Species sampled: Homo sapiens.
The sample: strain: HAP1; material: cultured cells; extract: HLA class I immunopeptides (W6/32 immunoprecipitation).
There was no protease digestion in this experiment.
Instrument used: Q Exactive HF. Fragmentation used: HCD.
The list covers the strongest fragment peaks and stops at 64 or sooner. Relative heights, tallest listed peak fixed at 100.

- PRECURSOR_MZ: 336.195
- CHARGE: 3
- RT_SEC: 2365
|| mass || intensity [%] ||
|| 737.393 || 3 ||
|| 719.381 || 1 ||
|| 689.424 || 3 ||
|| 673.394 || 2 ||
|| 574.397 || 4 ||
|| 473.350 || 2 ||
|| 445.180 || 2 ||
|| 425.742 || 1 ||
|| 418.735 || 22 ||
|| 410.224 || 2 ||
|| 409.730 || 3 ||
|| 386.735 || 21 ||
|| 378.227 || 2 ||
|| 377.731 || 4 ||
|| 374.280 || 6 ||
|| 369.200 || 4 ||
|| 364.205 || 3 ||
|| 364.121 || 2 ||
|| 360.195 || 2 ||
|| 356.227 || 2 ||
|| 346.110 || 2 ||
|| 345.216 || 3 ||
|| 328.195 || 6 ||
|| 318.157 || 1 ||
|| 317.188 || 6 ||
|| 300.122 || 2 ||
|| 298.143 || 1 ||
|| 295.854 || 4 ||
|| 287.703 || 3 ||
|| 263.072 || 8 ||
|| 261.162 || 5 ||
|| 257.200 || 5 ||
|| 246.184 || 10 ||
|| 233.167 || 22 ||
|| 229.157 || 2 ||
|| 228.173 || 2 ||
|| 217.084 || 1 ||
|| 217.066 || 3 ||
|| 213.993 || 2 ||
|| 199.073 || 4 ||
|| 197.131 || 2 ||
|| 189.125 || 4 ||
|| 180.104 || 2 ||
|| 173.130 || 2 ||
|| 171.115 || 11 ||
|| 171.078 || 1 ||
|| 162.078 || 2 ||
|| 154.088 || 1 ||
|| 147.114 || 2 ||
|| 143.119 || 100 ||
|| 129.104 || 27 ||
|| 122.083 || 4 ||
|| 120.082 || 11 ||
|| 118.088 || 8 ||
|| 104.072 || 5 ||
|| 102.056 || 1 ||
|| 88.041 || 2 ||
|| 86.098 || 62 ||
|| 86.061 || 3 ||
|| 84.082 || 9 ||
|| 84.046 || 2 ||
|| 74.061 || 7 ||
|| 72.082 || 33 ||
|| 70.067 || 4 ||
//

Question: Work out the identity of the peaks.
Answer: 72.082 [imm(V)] | 74.061 [imm(T)] | 84.082 [imm(K-NH3)] | 86.098 [imm(L/I)] | 88.041 [imm(D)] | 118.088 [y1] | 143.119 [a2] | 171.115 [b2] | 199.073 [int DT-H2O] | 217.084 [int DT] | 228.173 [y2-H2O] | 229.157 [y2-NH3] | 246.184 [y2] | 257.200 [int KK] | 263.072 [int M(ox)D] | 287.703 [y5^2] | 317.188 [y8^3] | 345.216 [y6^2] | 346.110 [int M(ox)DT-H2O] | 364.121 [int M(ox)DT] | 374.280 [y3] | 386.735 [y7-CH4SO^2] | 409.730 [y7-H2O^2] | 410.224 [y7-NH3^2] | 418.735 [y7^2] | 473.350 [y4] | 574.397 [y5] | 689.424 [y6]

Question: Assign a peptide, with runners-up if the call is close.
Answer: GLM(ox)DTVKKV
ID confidence: secure, 99%